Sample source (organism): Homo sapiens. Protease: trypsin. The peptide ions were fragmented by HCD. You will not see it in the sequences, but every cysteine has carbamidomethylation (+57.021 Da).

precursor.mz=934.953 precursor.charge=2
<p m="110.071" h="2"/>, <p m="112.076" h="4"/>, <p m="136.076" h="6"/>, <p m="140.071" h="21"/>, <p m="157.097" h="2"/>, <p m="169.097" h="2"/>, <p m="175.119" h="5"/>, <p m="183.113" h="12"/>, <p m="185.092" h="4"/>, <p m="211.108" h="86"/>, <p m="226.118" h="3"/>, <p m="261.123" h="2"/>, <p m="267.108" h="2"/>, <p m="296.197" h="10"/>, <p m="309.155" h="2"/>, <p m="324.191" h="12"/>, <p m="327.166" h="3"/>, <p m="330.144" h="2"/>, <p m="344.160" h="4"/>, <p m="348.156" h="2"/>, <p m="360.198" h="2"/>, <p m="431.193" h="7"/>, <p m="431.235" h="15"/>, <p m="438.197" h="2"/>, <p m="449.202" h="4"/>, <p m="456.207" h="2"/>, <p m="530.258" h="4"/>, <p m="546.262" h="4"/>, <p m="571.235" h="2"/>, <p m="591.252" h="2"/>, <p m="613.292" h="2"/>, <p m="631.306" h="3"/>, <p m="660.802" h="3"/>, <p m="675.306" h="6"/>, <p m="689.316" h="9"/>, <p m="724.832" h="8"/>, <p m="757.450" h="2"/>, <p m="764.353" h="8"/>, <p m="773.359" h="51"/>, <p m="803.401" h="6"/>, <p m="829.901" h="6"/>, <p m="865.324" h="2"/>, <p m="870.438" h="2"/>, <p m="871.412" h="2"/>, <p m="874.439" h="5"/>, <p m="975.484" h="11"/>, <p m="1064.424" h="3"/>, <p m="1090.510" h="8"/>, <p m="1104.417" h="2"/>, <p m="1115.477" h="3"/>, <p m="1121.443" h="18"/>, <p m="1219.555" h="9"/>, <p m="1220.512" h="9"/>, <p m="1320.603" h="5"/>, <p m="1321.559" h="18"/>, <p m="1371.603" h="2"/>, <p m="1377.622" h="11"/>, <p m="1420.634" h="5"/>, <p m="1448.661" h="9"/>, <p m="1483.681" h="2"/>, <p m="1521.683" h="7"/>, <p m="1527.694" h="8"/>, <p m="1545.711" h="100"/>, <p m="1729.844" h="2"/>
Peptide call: [Acetyl]-PALPAGTEDTAKEDAANR 0.99
PTMs: acetylation on the N-terminus; Molecular formula: C77H125N23O31; Calculated monoisotopic mass: 1867.8912 Da; Share of listed intensity explained: 78%; Bond coverage: 16 of 17; Protein match: Gelsolin (GSN, P06396); Residues: 278-295; Observed mass: 1867.891 Da; Order not fixed by the main ion series: A16-N17
Fragment assignments: y15 at 1545.711 | b2 at 211.108 | y15(2+) at 773.359 | b1 at 140.071 | y4 at 431.235 | a2 at 183.113 | b3 at 324.191 | y13 at 1377.622 | y9 at 975.484 | a3 at 296.197 | y14 at 1448.661 | y11 at 1219.555 | y13(2+) at 689.316 | y15-H2O(2+) at 764.353 | y15-H2O at 1527.694 | y10 at 1090.510 | y14(2+) at 724.832 | y6 at 675.306 | y7 at 803.401 | y16(2+) at 829.901 | y1 at 175.119 | y12 at 1320.603 | y8 at 874.439 | y5 at 546.262 | a1 at 112.076 | internal PAG at 226.118 | y12(2+) at 660.802 | internal PAGT at 327.166 | internal PAGTED at 571.235 | y17 at 1729.844 | internal PAGTE at 456.207 | y3 at 360.198 | internal PA at 169.097